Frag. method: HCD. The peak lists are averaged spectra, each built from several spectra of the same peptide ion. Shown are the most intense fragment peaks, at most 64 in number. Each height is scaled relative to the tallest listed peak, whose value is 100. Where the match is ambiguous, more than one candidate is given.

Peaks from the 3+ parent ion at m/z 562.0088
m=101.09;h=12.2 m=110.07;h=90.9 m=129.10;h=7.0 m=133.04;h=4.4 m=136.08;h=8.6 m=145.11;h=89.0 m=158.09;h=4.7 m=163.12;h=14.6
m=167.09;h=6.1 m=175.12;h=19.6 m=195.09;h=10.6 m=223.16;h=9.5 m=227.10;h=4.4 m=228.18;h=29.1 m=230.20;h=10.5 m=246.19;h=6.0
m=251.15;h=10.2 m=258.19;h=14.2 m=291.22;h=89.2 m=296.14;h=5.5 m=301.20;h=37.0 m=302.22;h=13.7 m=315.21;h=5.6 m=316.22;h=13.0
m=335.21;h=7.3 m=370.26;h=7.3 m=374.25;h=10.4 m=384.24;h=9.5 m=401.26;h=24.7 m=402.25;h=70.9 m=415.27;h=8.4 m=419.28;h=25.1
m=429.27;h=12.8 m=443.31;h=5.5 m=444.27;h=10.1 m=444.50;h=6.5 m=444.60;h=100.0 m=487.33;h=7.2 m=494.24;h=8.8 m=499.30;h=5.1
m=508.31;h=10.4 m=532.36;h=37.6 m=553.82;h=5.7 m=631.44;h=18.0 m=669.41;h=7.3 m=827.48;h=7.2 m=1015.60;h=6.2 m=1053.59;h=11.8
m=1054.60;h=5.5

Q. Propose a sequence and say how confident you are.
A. [+144.1021]-LTK[+144.1021]PETGHLQK[+144.1021]
Chance of being right: 0.99

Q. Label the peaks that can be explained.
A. 291.22 -> y1; 419.28 -> y2; 532.36 -> y3; 669.41 -> y4; 335.21 -> y4²⁺; 827.48 -> y6; 1053.59 -> y8; 258.19 -> b1; 631.44 -> b3; 316.22 -> b3²⁺; 429.27 -> b5²⁺; 1015.60 -> b7; 508.31 -> b7²⁺; 401.26 -> y2-H2O; 402.25 -> y2-NH3; 499.30 -> b7-H2O²⁺; 230.20 -> a1; 167.09 -> internal-GH-CO; 195.09 -> internal-GH; 223.16 -> internal-HL-CO; 227.10 -> internal-PE; 251.15 -> internal-HL; 296.14 -> internal-TGH; 370.26 -> internal-K[+144.1021]P; 374.25 -> internal-TK[+144.1021]; 110.07 -> H immonium; 145.11 -> cleaved tag; 1054.60 -> y8+i

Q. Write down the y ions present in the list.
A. y1, y2, y3, y4, y6 and y8.